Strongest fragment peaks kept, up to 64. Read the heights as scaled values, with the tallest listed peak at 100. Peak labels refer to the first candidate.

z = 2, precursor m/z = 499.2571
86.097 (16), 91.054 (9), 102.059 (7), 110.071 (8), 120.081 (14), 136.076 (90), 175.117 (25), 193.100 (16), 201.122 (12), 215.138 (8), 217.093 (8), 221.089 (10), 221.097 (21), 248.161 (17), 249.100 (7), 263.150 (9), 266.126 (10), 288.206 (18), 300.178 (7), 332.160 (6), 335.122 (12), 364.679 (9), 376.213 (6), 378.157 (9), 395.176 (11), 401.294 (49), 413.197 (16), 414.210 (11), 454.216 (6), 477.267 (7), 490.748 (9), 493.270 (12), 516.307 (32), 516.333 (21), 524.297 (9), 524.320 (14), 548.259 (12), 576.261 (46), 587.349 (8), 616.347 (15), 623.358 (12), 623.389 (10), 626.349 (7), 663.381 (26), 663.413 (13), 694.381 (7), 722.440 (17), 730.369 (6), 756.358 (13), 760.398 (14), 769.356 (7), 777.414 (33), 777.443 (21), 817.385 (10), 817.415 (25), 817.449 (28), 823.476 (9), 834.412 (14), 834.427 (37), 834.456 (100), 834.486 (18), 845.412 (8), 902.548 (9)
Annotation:
mz,ion
175.117,y1 +R
288.206,y2 +L
401.294,y3 +I
516.307,y4 +D
663.381,y5 +F
777.414,y6 +N
834.456,y7 +G
221.089,b2 +YG
760.398,y6-NH3
817.415,y7-NH3
193.100,a2
490.748,p-NH3²⁺
86.097,imm. L/I
120.081,imm. F
136.076,imm. Y
Best candidate: YGNFDILR
P(correct): 99%
Mods: none; Molecular formula: C46H68N12O13; Error: -3.2 ppm; Backbone bonds with an ion: 7 of 7; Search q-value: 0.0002; Protein: Neprilysin (MME, P08473); Position in protein: 104-111; Taxon: Homo sapiens

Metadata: Species sampled: Homo sapiens. Protein digestion was performed with trypsin. Measured on TripleTOF 5600.